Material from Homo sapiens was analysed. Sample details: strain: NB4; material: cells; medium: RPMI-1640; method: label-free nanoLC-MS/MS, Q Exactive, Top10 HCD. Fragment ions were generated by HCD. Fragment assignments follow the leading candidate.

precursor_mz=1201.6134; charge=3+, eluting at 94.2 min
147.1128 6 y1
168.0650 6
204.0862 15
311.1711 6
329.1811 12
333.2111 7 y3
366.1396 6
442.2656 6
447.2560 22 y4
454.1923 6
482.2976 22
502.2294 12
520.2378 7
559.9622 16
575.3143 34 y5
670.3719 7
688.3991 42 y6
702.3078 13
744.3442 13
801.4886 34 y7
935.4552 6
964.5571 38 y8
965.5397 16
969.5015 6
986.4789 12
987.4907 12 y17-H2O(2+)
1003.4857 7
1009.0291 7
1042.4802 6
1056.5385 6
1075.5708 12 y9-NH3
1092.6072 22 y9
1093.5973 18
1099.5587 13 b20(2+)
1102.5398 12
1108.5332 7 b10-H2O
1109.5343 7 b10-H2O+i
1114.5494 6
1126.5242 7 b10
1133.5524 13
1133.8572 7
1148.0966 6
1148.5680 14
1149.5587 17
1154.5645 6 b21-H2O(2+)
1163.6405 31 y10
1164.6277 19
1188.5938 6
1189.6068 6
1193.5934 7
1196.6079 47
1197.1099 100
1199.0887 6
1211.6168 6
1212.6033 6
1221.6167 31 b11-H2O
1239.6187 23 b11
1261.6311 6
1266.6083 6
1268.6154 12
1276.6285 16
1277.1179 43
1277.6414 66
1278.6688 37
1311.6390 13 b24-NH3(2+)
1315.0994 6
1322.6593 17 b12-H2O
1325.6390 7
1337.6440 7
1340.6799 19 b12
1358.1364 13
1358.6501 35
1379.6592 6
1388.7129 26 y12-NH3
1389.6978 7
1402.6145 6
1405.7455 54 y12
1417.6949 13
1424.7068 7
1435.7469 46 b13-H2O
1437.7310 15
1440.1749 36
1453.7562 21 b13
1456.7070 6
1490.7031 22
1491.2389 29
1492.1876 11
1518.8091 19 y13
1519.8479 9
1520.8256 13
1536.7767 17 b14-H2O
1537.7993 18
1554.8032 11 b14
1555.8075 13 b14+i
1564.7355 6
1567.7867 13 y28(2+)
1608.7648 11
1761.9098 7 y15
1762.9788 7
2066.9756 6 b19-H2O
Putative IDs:
- EPLEGSEDRIITITGTQ[Deamidated]DQIQNAQYLLQNSVK (likely, 65%)
- EPLEGSEDRIITITGTQDQIQN[Deamidated]AQYLLQNSVK (long shot, 15%)
- EPLEGSEDRIITITGTQDQIQNAQYLLQNSVK isolated at M+1 (long shot, 5%)
- EPLEGSEDRIITITGTQDQIQNAQ[Deamidated]YLLQNSVK (long shot, 5%)
Organism: Homo sapiens | Measured neutral mass: 3601.818 Da